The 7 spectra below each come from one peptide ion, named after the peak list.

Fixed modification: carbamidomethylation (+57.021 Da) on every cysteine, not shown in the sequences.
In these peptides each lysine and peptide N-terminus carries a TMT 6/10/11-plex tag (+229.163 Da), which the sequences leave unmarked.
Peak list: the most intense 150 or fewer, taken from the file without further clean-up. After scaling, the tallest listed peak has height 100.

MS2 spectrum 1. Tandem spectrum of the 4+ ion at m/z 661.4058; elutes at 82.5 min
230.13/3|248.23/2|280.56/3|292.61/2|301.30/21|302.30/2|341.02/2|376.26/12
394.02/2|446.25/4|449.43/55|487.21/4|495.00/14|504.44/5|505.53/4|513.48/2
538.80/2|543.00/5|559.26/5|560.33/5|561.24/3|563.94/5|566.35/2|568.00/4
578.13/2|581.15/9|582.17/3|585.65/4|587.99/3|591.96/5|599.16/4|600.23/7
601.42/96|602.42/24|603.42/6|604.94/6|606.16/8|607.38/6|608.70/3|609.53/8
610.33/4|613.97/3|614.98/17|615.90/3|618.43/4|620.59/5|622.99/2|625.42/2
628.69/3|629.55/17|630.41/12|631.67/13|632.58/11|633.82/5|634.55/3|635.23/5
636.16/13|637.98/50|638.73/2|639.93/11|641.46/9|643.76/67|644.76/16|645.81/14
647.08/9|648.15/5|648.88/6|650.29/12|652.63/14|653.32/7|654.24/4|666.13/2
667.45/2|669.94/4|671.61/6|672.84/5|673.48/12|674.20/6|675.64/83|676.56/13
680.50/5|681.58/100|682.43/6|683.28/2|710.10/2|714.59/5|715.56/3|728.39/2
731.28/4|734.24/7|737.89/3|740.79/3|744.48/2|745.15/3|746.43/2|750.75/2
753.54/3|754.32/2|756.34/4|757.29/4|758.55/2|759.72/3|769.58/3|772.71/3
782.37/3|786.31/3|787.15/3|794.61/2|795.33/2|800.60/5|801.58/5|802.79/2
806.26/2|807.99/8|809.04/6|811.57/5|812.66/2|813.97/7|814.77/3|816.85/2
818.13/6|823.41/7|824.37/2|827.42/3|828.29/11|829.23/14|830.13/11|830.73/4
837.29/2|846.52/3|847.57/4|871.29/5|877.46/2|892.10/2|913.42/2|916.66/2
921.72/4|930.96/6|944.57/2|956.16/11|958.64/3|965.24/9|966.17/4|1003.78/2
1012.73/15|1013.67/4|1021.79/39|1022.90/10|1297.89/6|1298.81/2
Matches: {"KGQTKDPALNTSLPQK": "99%"}
Peak assignments: 301.30 y3++; 376.26 y1; 504.44 y2; 581.15 b10+++; 601.42 y3; 602.42 y3 isotope; 614.98 b11+++; 643.76 b12+++; 673.48 b6++; 681.58 b13+++; 714.59 y4; 715.56 y4 isotope; 801.58 y5; 956.16 b12-H2O++; 965.24 b12++; 1012.73 b13-H2O++; 1021.79 b13++; 1297.89 y10; 1298.81 y10 isotope

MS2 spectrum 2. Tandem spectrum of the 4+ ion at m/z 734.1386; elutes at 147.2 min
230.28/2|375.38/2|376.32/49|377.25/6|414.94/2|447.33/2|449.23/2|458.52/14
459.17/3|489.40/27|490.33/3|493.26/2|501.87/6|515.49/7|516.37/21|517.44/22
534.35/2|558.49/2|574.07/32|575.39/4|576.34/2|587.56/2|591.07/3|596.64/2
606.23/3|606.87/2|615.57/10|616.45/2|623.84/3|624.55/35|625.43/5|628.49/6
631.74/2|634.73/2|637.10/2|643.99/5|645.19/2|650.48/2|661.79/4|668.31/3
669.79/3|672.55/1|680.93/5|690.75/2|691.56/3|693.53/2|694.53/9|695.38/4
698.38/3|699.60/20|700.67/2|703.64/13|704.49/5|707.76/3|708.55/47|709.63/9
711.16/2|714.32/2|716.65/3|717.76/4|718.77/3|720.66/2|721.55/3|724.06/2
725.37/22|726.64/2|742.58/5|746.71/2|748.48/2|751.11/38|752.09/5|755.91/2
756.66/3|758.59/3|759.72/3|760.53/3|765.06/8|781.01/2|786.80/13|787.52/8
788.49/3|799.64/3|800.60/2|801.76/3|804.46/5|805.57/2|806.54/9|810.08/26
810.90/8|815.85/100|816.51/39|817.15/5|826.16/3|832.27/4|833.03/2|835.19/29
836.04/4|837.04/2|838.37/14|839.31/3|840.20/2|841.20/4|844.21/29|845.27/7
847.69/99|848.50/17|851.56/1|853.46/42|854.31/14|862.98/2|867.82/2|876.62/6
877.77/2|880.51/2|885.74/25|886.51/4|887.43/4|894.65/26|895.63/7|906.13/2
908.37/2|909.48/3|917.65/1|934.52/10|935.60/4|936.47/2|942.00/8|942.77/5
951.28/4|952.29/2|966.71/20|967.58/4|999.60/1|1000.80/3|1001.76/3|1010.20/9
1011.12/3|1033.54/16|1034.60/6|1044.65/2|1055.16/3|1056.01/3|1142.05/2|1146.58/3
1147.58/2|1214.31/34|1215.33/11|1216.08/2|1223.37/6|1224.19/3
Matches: {"DMDLTEVITGTLWNLSSHDSIK": "99%"}
Peak assignments: 376.32 y1; 377.25 y1 isotope; 458.52 y6++; 489.40 y2; 490.33 y2 isotope; 517.44 b7++; 574.07 b8++; 615.57 y9++; 624.55 b9++; 691.56 y4; 694.53 b11-H2O++; 703.64 b11++; 708.55 y10++; 751.11 b12-H2O++; 806.54 y12-H2O++; 815.85 y12++; 835.19 y13-H2O++; 844.21 y13++ or b13-H2O++; 885.74 y14-H2O++; 894.65 y14++; 934.52 b6; 935.60 b6 isotope; 966.71 b15++; 1010.20 b16++; 1033.54 b7; 1034.60 b7 isotope; 1146.58 b8; 1147.58 b8 isotope; 1214.31 b20-H2O++

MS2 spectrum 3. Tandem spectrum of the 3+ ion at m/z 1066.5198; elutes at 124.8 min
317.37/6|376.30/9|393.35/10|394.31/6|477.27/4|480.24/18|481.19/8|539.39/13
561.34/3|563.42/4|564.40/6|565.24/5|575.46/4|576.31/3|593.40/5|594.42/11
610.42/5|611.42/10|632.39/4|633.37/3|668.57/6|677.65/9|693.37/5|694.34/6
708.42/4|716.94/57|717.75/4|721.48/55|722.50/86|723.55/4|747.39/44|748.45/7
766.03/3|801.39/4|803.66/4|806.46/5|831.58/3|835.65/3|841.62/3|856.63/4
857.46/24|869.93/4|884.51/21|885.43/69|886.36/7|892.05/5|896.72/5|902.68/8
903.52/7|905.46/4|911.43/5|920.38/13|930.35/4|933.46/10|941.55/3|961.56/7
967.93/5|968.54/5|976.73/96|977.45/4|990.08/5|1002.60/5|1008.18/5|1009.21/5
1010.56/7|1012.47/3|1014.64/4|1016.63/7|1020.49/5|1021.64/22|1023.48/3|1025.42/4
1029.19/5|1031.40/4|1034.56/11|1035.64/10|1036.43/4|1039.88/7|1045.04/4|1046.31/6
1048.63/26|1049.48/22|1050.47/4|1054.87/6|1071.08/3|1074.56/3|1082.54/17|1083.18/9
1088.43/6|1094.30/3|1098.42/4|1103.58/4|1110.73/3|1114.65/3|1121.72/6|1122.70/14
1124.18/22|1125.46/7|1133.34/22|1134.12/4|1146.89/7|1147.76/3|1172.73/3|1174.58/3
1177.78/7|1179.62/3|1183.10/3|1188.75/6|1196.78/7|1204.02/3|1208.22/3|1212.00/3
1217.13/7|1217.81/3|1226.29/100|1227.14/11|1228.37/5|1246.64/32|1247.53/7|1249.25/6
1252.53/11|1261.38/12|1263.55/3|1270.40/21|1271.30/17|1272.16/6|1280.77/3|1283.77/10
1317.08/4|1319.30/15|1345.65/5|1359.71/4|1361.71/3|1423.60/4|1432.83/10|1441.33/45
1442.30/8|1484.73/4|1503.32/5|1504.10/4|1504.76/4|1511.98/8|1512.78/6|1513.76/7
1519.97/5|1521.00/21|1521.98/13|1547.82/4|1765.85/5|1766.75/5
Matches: {"SPFADGETPDICMDNIRENEISTK": "99%"}
Peak assignments: 376.30 y1; 477.27 y2; 561.34 b3; 564.40 y3; 632.39 b4; 677.65 y4; 716.94 y10++; 722.50 y16+++; 747.39 b5; 748.45 b5 isotope; 806.46 y5; 920.38 y6 or y13++; 933.46 b7; 976.73 y14++; 1034.56 b8; 1082.54 y16++; 1124.18 y17-H2O++; 1133.34 y17++; 1226.29 y19++; 1246.64 b10; 1247.53 b10 isotope; 1252.53 b20-NH3++ or b20-H2O++; 1261.38 b20++; 1283.77 y20++; 1319.30 y21++; 1359.71 b11; 1432.83 y10; 1441.33 y23++; 1547.82 y11; 1765.85 b14; 1766.75 b14 isotope

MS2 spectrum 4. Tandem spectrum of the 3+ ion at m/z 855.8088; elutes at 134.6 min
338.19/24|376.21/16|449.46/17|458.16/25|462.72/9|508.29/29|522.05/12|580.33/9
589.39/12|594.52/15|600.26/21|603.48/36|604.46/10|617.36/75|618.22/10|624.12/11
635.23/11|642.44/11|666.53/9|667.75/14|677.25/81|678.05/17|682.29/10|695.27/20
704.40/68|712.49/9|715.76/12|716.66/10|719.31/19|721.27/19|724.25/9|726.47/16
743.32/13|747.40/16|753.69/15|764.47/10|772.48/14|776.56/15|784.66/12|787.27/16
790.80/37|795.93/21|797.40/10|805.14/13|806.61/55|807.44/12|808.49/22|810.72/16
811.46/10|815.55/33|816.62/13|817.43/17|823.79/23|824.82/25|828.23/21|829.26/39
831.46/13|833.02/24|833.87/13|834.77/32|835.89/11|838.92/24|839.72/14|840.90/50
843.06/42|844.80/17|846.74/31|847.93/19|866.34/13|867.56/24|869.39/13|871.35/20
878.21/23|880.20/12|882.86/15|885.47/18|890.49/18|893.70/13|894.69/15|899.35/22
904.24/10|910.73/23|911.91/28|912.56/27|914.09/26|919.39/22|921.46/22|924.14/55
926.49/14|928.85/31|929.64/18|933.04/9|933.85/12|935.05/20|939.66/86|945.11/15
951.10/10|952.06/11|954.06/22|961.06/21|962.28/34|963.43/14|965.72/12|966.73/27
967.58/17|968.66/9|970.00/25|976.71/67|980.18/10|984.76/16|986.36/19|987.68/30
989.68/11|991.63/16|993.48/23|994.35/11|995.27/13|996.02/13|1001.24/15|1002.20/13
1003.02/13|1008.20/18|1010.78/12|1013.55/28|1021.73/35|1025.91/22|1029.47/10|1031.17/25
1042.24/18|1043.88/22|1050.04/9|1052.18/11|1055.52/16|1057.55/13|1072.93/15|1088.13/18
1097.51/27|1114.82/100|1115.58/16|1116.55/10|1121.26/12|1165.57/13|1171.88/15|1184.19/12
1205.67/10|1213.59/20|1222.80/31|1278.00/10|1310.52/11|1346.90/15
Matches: {"KLLTQYFVQENYLEYR": "99%"}
Peak assignments: 338.19 y2; 580.33 y4; 603.48 b6++; 677.25 b7++; 743.32 y5; 790.80 b9++; 986.36 y7; 1114.82 b14++; 1205.67 b6; 1213.59 y9

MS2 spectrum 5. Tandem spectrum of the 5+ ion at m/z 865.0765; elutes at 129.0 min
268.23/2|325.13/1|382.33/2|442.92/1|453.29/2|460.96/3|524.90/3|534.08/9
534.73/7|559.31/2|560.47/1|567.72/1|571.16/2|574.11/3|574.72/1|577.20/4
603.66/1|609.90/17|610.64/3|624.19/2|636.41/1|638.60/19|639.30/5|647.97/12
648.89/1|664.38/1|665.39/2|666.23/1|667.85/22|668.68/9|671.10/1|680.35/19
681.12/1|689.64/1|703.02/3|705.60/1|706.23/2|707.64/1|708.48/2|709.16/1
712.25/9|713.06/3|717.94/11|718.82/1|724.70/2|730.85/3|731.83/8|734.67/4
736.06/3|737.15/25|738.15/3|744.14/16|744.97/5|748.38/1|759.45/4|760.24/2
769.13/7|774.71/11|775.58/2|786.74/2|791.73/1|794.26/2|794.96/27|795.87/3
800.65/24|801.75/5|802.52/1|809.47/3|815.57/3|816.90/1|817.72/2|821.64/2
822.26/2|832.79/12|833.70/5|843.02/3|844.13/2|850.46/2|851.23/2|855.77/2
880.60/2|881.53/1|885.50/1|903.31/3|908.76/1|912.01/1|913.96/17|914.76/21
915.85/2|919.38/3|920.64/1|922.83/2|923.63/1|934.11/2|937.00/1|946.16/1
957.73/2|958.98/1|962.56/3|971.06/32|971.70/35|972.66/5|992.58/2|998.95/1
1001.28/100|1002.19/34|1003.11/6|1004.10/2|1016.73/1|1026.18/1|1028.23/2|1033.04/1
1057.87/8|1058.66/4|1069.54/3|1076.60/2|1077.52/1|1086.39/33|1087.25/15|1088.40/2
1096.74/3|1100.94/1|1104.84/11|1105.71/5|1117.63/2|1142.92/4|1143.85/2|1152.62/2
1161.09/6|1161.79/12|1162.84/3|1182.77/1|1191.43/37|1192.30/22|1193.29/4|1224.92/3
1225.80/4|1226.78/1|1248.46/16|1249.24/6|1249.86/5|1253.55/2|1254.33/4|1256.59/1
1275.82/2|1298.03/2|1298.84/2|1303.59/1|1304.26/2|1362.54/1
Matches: {"VYKAPEEPNIQVNPLGIPVNSKEPEEVATCVGR": "90%"}
Peak assignments: 638.60 b7++; 667.85 y16+++; 744.14 b9++; 800.65 b10++; 821.64 a3; 832.79 y21+++; 913.96 b12++; 971.06 b13++; 1001.28 y16++; 1086.39 y18++; 1104.84 b16++; 1191.43 y20++; 1248.46 y21++; 1275.82 b7

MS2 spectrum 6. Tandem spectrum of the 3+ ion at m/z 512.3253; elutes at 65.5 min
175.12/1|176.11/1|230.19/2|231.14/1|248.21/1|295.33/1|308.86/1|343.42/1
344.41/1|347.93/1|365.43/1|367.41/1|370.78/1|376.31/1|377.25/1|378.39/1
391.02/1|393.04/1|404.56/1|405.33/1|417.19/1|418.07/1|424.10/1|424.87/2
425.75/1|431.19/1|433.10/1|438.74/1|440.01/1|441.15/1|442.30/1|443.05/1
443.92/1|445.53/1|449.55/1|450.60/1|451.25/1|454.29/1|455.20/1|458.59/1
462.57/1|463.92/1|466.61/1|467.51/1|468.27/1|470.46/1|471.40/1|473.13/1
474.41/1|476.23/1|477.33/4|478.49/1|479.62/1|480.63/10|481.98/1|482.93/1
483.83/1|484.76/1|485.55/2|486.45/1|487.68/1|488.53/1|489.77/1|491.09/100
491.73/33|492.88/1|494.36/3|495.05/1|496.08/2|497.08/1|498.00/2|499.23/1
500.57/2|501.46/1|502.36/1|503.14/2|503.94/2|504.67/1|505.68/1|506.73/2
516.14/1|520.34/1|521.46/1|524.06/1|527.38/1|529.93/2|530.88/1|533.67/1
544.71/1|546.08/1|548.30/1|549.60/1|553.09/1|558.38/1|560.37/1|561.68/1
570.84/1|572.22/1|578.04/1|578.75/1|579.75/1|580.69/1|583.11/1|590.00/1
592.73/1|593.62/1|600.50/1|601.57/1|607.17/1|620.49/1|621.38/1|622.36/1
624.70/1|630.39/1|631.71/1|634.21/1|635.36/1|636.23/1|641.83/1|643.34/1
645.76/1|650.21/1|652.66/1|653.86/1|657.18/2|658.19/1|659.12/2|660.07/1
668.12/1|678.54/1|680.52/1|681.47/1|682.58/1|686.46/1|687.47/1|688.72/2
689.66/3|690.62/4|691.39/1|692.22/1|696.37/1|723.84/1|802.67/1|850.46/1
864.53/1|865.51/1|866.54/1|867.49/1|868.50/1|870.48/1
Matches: {"M(ox)KNPITK": "90%"}
Peak assignments: 424.87 b3++; 477.33 y2; 478.49 y2 isotope

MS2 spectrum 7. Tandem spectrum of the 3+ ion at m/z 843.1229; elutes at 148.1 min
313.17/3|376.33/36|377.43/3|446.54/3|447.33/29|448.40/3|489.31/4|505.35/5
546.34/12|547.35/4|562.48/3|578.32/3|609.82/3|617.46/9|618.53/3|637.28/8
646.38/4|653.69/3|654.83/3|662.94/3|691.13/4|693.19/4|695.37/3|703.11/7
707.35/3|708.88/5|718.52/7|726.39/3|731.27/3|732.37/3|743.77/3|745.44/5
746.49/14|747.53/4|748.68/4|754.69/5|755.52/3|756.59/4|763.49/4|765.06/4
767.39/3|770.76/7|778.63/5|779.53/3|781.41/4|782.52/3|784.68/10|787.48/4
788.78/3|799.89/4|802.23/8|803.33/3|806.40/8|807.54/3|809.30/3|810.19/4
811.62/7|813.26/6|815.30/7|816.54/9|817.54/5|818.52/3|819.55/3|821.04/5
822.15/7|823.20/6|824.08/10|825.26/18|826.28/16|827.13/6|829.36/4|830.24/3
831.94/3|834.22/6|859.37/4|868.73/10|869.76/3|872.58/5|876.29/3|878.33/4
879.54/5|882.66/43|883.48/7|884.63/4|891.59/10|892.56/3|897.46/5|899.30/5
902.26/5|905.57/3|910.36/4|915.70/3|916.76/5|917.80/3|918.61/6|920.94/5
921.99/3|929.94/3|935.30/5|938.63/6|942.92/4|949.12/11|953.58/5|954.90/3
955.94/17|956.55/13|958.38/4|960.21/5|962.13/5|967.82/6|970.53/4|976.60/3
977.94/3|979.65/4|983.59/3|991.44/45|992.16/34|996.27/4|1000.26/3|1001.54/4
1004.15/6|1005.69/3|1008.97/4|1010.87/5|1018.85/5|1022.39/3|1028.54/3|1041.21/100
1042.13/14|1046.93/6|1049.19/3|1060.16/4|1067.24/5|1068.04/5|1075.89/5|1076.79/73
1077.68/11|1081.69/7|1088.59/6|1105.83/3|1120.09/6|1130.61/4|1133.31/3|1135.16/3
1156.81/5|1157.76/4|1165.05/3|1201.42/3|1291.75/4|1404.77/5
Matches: {"QSSESDIESVIYTIEAVAK": "99%"}
Peak assignments: 376.33 y1; 377.43 y1 isotope; 447.33 y2; 448.40 y2 isotope; 546.34 y3; 547.35 y3 isotope; 617.46 y4; 618.53 y4 isotope; 746.49 y5; 747.53 y5 isotope; 784.68 b12++; 824.08 y13-H2O++; 882.66 b14-H2O++; 891.59 b14++; 955.94 b15++; 976.60 b7; 991.44 b16++; 1041.21 b17++; 1076.79 b18++; 1404.77 b11

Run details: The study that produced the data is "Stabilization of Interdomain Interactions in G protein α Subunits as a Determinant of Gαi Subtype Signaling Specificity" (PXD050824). Taxon: Homo sapiens. On-bead tryptic digestion of proximity-labeled proteins, TMT 11-plex labeling, high-pH reversed-phase fractionation into eight fractions; nanoLC C18 50 cm, Orbitrap Fusion with multinotch SPS-MS3 quantitation. The peptides result from digestion with trypsin. Instrument: Orbitrap Fusion (fragmentation by CID). The fragment scans are low resolution (about ±0.5 m/z).